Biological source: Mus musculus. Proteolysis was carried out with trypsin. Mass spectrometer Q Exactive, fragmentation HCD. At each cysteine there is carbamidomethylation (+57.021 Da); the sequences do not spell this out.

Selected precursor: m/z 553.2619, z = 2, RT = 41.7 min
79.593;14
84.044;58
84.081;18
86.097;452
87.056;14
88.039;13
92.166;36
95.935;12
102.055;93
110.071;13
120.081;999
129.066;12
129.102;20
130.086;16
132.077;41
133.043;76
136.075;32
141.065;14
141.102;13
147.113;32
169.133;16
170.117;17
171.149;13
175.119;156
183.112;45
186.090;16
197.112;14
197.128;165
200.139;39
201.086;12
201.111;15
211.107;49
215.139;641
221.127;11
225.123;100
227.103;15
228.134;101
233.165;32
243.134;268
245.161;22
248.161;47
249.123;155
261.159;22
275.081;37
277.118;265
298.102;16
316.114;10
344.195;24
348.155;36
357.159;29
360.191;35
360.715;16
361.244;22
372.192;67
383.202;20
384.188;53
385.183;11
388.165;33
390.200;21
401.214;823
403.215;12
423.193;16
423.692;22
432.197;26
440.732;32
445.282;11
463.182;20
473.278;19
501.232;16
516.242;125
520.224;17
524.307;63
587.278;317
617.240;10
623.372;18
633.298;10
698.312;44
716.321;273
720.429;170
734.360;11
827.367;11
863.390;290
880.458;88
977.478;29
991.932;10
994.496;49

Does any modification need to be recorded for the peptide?
No, none.

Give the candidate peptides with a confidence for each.
ELFEADPER
Conf.: 99%

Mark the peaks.
84.044 = imm E-H2O | 86.097 = imm L/I | 88.039 = imm D | 102.055 = a1 | 120.081 = imm F | 175.119 = y1 | 201.086 = internal EA | 215.139 = a2 | 225.123 = b2-H2O | 227.103 = internal PE | 233.165 = internal LF-CO | 243.134 = b2 | 249.123 = internal FE-CO | 261.159 = internal LF | 277.118 = internal FE | 298.102 = internal EAD-H2O | 316.114 = internal EAD | 348.155 = internal FEA | 372.192 = b3-H2O | 383.202 = y3-H2O | 384.188 = y3-NH3 | 390.200 = b3 | 401.214 = y3 | 423.193 = y7-H2O 2+ | 432.197 = y7 2+ | 463.182 = internal FEAD | 501.232 = b4-H2O | 516.242 = y4 | 587.278 = y5 | 698.312 = y6-H2O | 716.321 = y6 | 863.390 = y7

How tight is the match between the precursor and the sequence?
Calc. m/z 553.2617, error +0.4 ppm.

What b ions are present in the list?
b2 and b3.